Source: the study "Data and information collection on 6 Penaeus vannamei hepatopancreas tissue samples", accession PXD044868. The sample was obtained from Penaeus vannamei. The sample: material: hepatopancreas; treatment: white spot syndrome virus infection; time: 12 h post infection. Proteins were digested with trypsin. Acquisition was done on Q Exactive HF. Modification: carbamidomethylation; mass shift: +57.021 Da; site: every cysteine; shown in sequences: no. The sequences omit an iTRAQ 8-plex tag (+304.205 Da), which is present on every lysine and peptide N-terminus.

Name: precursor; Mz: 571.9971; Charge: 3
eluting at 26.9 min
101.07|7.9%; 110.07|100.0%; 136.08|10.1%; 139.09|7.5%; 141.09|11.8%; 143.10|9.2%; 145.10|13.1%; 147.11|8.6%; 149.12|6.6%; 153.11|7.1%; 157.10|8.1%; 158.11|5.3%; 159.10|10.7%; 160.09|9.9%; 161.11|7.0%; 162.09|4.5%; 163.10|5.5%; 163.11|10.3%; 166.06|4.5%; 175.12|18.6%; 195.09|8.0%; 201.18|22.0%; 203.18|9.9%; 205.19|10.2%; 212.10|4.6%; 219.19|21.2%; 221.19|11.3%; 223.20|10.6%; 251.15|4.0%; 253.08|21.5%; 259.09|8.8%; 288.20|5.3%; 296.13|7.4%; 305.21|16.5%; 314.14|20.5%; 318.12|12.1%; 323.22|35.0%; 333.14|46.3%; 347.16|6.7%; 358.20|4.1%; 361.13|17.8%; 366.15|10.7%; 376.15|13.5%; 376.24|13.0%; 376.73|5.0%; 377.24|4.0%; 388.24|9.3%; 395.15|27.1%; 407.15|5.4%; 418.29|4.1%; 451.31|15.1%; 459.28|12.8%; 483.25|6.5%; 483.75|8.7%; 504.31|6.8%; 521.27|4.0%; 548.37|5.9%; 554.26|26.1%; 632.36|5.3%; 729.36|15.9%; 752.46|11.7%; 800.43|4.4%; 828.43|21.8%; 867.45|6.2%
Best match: AQQTQTPGKF
Estimated probability: 0.30
Observed mass: 1712.969 Da
Peak labels: y4 752.46, y4²⁺ 376.73, b1 +A 376.24, b2 +Q 504.31, b3 +Q 632.36, imm Q 101.07, tag ion 305.21